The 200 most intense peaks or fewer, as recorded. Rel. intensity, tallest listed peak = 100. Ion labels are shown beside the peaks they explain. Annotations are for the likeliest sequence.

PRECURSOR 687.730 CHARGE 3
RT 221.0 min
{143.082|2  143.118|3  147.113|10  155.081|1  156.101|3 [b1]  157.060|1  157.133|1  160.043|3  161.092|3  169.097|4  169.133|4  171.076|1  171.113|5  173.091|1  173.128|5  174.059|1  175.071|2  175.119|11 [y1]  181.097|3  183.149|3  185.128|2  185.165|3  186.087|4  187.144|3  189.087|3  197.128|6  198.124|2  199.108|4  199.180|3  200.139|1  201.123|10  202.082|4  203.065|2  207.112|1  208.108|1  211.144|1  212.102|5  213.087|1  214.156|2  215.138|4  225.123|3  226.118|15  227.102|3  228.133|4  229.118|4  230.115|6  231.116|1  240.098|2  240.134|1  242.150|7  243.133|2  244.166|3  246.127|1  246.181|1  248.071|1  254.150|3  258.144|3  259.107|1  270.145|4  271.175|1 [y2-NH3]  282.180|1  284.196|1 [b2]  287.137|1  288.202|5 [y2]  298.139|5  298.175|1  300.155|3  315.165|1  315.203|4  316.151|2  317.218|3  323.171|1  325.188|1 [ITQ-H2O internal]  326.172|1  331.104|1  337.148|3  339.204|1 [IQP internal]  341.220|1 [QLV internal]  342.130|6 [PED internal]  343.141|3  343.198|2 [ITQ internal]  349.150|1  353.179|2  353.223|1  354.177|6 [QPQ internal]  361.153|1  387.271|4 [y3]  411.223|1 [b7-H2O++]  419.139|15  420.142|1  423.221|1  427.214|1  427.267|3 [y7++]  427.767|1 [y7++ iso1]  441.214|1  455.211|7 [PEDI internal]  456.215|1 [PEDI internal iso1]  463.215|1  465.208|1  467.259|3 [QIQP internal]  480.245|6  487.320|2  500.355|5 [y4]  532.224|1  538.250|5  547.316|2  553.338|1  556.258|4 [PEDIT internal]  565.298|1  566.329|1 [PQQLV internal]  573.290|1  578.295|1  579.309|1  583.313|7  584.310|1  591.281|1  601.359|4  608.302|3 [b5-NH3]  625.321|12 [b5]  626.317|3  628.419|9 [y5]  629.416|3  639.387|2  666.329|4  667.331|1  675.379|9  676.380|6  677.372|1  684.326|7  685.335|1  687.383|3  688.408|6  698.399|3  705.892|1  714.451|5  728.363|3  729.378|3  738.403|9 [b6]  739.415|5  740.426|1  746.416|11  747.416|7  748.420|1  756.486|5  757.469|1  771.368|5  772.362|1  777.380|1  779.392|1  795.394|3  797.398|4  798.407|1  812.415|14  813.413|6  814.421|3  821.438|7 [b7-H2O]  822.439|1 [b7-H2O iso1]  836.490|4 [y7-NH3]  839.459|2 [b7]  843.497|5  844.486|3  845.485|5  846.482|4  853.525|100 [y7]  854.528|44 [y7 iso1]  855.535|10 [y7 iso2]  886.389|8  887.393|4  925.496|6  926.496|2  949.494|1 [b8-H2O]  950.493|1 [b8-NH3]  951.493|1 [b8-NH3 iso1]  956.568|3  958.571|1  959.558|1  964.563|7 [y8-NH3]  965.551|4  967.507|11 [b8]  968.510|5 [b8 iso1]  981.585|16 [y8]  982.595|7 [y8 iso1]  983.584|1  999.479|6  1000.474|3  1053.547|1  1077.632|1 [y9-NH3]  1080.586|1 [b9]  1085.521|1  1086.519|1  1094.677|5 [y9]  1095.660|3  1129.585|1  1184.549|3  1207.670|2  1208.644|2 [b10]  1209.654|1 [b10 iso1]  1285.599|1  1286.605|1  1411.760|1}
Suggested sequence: [Acetyl]-LKPEDITQIQPQQLVLR
Chance of being right: 99%
Alternative assignments: nothing close
Mods: acetylation on the N-terminus; Bond coverage: 13 of 16; From protein: Integrin beta-1 (ITGB1, P05556); Observed mass: 2060.168 Da; Order not fixed by the main ion series: P3-D5, P11-Q12

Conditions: Source species: Homo sapiens. Sample details: material: cell line; strain: CAOV3. Proteins were cut into peptides with trypsin. Tandem mass spectra were obtained by HCD.